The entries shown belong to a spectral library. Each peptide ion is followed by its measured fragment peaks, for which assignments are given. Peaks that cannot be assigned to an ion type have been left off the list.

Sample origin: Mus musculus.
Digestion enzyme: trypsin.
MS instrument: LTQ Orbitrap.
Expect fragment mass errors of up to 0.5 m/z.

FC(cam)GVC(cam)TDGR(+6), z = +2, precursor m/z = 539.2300
238.16 88 y2
280.07 15 a2
291.05 77 b2-NH3
308.04 201 b2
353.20 24 y3
365.16 54 b3
436.12 108 a4 or y4-H2O
454.29 40 y4
464.16 119 b4
465.55 143 y8++
530.38 121 precursor-H2O++
597.21 28 y5-NH3
614.20 363 y5
615.20 14 y5 13C
624.32 22 b5
713.29 60 y6
770.33 999 y7
771.42 61 y7 13C
840.17 109 b7
P(correct): 0.99

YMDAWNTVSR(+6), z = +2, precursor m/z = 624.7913
267.23 104 a2
410.27 204 b3
468.31 193 y4
481.19 147 b4
615.65 950 precursor-H2O++
667.27 177 b5
768.53 448 y6
839.53 305 y7
954.58 999 y8
963.37 156 b8-H2O
981.46 99 b8
P(correct): 0.99

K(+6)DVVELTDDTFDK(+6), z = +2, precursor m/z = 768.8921
516.37 390 y4
631.35 403 y5
690.44 241 b6
702.30 281 y12++
746.32 318 y6
760.03 999 precursor-H2O++
847.28 705 y7
906.59 301 b8
960.53 583 y8
1021.45 378 b9
1071.62 199 y9-H2O
1089.53 513 y9
1188.48 437 y10
1287.59 294 y11
1384.64 297 b12
1402.67 555 y12
1403.68 184 y12 13C
P(correct): 0.99

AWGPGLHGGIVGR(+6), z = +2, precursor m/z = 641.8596
337.20 45 y3
436.19 24 y9++
469.16 20 b5
484.73 440 y10++
507.32 46 y5
513.20 999 y11++
554.28 34 a6
564.28 303 y6
582.16 75 b6
606.20 117 y12++
632.66 330 precursor-H2O++
701.28 414 y7
719.26 116 b7
776.30 26 b8
814.36 50 y8
871.42 24 y9
928.29 22 b10-H2O
946.48 56 b10
968.50 96 y10
1025.55 135 y11
P(correct): 0.99

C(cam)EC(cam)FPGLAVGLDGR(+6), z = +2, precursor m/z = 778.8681
238.35 44 y2
290.20 46 b2
353.19 49 y3
450.16 130 b3
506.26 169 y5-NH3
523.50 341 y5
597.13 186 b4
622.33 238 y6
693.38 340 y7
769.78 470 precursor-H2O++
935.37 168 b8
960.58 999 y10
961.72 95 y10 13C
1034.42 233 b9
1091.41 53 b10
1107.68 234 y11
1204.43 108 b11
1267.87 103 y12
P(correct): 0.99

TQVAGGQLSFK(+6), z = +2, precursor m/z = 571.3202
230.14 295 b2
300.33 62 y2
329.17 180 b3
387.22 91 y3
400.04 107 b4
562.05 980 precursor-H2O++
685.40 78 y6
742.24 458 y7
755.38 70 b8
813.33 755 y8
912.37 999 y9
P(correct): 0.99